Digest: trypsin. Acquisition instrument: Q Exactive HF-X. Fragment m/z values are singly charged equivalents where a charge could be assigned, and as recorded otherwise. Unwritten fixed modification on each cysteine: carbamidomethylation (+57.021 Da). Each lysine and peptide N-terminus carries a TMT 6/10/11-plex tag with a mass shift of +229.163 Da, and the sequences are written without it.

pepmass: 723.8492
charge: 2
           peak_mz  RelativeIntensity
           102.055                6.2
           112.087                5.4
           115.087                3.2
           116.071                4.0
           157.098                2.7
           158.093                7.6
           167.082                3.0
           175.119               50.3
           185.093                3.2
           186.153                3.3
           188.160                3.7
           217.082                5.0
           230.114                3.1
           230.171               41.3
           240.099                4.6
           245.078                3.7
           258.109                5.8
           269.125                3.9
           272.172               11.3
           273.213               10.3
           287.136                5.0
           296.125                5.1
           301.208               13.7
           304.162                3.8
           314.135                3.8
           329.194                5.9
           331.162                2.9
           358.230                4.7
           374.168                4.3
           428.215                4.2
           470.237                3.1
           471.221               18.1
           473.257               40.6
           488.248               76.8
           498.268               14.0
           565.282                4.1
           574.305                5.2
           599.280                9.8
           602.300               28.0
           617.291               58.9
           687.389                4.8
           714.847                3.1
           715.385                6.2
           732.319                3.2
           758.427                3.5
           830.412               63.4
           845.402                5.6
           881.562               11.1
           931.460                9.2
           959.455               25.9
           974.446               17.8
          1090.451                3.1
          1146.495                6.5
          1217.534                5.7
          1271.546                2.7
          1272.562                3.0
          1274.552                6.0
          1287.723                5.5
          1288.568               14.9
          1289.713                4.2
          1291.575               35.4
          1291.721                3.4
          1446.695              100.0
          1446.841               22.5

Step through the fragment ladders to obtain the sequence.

For the precursor at m/z 723.8492 in charge state 2+, the neutral mass is 1445.684 Da.

y series from the C-terminal end, starting value H2O + H+ (19.018):
y1 175.119: +156.101 = R
y2 304.162: +129.043 = E
y4 488.248: +184.086 = a gap that could be P + S
y5 617.291: +129.043 = E
y6 732.319: +115.028 = D
y7 845.402: +113.083 = L/I
y8 974.446: +129.044 = E
y10 1146.495: +172.049 = a gap that could be D + G
Step from the final y ion to the whole peptide (MH+): 300.20 = A with the terminal +229.16

b series, reading in from the N-terminus, initial value a proton (1.007):
b1 301.208: +300.201 = A with the terminal +229.16
b2 358.230: +57.022 = G
b3 473.257: +115.027 = D
b4 602.300: +129.043 = E
b5 715.385: +113.085 = L/I
b6 830.412: +115.027 = D
b7 959.455: +129.043 = E

Together the steps give AGDELDE<gap 184.086>ER, with each open stretch written as its mass. Read L as L or I.

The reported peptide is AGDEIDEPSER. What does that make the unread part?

The gap of 184.086 is PS, calculated 184.085.
Whole peptide: calculated 1445.684 Da, measured 1445.684.

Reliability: confident, 99%
Peaks accounted for:
* 175.119 = y_1
* 304.162 = y_2
* 488.248 = y_4
* 617.291 = y_5
* 732.319 = y_6
* 845.402 = y_7
* 974.446 = y_8
* 1146.495 = y_10
* 301.208 = b_1
* 358.230 = b_2
* 473.257 = b_3
* 602.300 = b_4
* 715.385 = b_5
* 830.412 = b_6
* 959.455 = b_7
* 158.093 = y_1-NH3
* 287.136 = y_2-NH3
* 374.168 = y_3-NH3
* 470.237 = y_4-H2O
* 471.221 = y_4-NH3
* 599.280 = y_5-H2O
* 273.213 = a_1
* 574.305 = a_4
* 687.389 = a_5
* 931.460 = a_7
* 714.847 = p-H2O++
* 1446.695 = p
* 157.098 = int PS-CO
* 167.082 = int PS-H2O
* 185.093 = int PS
* 217.082 = int SE
* 245.078 = int DE
* 296.125 = int EPS-H2O
* 314.135 = int EPS
* 102.055 = imm. E
* 112.087 = imm. R-NH3
* 230.171 = tag ion